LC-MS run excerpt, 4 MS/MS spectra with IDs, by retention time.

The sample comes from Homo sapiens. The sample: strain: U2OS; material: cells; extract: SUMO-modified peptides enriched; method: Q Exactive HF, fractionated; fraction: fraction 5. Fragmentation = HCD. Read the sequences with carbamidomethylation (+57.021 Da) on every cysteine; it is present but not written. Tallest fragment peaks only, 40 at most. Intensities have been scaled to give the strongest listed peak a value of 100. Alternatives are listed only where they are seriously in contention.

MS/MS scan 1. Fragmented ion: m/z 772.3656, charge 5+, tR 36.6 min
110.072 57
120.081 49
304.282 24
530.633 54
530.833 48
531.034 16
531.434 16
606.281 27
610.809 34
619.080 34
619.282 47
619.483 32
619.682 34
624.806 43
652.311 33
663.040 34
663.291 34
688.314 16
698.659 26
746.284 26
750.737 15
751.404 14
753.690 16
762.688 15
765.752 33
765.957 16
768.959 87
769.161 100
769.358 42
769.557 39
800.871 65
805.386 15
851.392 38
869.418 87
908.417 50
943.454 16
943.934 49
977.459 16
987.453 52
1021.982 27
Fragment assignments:
y11++	688.314
y14++	800.871
y15++	851.392
y16++	908.417
y17++	943.934
y18++	987.453
b12++	624.806
b15++	805.386
b16++	869.418
b19++	1021.982
b18-H2O++	977.459
prec-NH3^5	768.959
imm(H)	110.072
imm(F)	120.081
prec-NH3^5 13C	769.161
prec-NH3^5 13C2	769.358
prec-NH3^5 13C3	769.557
Peptide: SNPRQETGIAGHPTYQFSANTGPAHYMTEGHLTMR
Match confidence: fairly high, 90%

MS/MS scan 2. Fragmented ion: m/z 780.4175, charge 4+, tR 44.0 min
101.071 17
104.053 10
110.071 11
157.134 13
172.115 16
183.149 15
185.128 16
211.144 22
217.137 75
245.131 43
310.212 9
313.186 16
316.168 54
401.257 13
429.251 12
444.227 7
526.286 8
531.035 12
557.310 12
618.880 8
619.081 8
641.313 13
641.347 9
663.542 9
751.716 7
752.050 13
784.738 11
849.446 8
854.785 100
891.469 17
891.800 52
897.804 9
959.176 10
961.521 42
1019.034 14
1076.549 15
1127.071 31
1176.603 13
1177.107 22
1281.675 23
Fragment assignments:
y16++	961.521
y16+++	641.347
y17++	1019.034
y18++	1076.549
y19++	1127.071
y19+++	751.716
y20++	1176.603
y20+++	784.738
y22++	1281.675
y22+++	854.785
b2	245.131
b3	316.168
b4	429.251
b5	557.310
a2	217.137
a4	401.257
IA-CO internal	157.134
PL-CO internal	183.149
IA internal	185.128
PL internal	211.144
PLV internal	310.212
ALQ internal	313.186
PLVTD internal	526.286
PLVTDD internal	641.313
imm(Q)	101.071
imm(M)	104.053
imm(H)	110.071
y19+++ 13C	752.050
y20++ 13C	1177.107
Peptide: MIALQPLVTDDPTQVHHHQEVILVQTR
Match confidence: fairly high, 90%

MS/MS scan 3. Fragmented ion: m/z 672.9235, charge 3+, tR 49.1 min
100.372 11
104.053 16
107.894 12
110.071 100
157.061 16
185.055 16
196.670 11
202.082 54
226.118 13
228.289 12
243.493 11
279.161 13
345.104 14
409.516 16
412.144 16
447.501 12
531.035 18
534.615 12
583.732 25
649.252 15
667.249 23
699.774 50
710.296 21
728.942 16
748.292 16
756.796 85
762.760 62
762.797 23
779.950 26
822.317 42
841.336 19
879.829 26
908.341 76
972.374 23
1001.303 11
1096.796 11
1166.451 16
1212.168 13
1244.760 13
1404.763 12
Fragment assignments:
y6	710.296
y7	841.336
y8	972.374
y10	1166.451
y10++	583.732
y11++	649.252
y12++	699.774
y13++	756.796
y14++	822.317
y15++	879.829
b2	202.082
b2-NH3	185.055
prec-NH3+++	667.249
imm(M)	104.053
imm(H)	110.071
Peptide: SNGN(deam)MNTMGHMMEMMGSR
Match confidence: high, 99%

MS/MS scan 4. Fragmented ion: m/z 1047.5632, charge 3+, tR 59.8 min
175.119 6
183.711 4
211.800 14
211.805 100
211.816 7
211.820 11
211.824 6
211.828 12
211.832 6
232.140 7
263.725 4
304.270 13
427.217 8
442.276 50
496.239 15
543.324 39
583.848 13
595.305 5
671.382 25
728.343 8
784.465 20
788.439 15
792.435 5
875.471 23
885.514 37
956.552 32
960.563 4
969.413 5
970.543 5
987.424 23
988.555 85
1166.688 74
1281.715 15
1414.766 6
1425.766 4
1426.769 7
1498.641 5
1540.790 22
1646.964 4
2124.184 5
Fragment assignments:
y1	175.119
y2	232.140
y4	442.276
y5	543.324
y6	671.382
y7	784.465
y8	885.514
y9	956.552
y11	1166.688
y11++	583.848
y12	1281.715
y14	1425.766
y15	1540.790
b8	875.471
b9	988.555
b13	1414.766
b9-H2O	970.543
a9	960.563
PSIE internal	427.217
y14 13C	1426.769
Peptide: SLPVHNQVLPSIESVDGSDPLATLQTPLGR
Match confidence: high, 99%